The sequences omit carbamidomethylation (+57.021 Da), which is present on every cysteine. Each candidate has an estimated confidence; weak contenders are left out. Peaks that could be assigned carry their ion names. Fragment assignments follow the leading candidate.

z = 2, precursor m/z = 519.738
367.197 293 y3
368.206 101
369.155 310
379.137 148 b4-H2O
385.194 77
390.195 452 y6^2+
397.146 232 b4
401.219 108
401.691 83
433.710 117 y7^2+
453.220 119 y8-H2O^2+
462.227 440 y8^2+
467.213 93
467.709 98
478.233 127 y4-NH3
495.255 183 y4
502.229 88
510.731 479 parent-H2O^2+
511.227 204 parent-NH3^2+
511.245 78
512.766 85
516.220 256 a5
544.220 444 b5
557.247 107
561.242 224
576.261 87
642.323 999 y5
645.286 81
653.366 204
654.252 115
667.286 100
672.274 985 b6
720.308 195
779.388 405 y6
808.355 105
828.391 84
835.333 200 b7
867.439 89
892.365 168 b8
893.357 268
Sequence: DGSHFQYGK
Est. probability: 99%
Calculated monoisotopic mass: 1037.4567 Da
Matched intensity: 69%
Bond coverage: 8 of 8
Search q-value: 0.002
Measured neutral mass: 1037.461 Da
Residues whose order the peaks leave open: none

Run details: The material is from Adineta vaga. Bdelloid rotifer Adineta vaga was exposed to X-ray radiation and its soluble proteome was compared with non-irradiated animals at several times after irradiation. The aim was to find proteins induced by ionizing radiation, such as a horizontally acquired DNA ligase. The sample: material: whole animal soluble protein extract. Proteins were proteolysed with trypsin. Mass spectrometer: timsTOF Pro.